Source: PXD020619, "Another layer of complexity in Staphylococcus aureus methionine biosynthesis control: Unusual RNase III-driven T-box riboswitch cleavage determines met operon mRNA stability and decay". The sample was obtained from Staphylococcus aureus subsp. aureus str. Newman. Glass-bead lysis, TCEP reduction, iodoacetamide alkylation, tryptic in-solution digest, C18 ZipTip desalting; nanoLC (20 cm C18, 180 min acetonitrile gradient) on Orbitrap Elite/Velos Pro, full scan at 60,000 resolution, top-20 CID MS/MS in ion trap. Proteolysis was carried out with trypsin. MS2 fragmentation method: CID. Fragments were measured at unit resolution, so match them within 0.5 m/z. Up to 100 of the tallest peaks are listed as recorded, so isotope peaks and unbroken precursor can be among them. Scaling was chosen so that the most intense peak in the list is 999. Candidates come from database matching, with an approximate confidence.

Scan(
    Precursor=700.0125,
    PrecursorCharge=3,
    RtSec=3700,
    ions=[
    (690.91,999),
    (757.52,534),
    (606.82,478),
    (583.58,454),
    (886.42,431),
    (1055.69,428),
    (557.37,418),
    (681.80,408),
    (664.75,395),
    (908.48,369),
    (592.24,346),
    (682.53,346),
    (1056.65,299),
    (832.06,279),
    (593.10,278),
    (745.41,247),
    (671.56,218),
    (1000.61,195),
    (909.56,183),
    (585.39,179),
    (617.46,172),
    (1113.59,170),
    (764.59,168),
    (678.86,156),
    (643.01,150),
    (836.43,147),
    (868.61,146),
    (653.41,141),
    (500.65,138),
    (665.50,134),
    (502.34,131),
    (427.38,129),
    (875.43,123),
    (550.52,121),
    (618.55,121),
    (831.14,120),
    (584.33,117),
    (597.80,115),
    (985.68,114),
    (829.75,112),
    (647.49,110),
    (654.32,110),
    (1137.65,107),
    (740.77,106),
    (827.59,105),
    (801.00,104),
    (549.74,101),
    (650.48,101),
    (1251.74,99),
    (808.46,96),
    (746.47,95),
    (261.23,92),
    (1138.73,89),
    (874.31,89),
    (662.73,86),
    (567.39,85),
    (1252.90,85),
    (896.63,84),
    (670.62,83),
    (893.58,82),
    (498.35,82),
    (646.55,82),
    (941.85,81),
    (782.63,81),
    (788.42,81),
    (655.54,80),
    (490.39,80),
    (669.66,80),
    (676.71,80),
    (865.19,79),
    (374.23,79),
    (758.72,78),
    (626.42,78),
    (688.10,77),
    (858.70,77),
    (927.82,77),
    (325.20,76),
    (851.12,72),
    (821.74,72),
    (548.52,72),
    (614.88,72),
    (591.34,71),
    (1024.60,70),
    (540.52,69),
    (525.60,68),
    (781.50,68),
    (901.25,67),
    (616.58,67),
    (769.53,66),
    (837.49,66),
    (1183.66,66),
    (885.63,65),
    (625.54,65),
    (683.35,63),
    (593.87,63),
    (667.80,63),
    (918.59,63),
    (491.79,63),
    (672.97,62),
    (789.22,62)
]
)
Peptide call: NTEK(+8.01)NELYLVEGDSAGGSAK(+8.01), confident
Modified residues: a heavy SILAC label on K4 and a heavy SILAC label on K20
Elemental formula: C75[13C]12H140N20[15N]4O35
Mass error: -1.9 ppm
Explained intensity: 31%
Bond coverage: 11 of 19
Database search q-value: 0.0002
Stretches of unproven order: N1-E6, G12-D13, S18-K20
Explained peaks: 427.38 y5; 498.35 y6; 557.37 b9 2+; 567.39 y7-H2O or a5; 585.39 y7; 606.82 b10 2+; 671.56 b11 2+; 688.10 y14 2+; 690.91 b12-H2O 2+; 757.52 b13 2+ or y9; 827.59 b15-H2O 2+; 836.43 b15 2+; 837.49 b7; 865.19 b16 2+; 886.42 y10; 893.58 b17 2+; 985.68 y11; 1000.61 b8; 1113.59 b9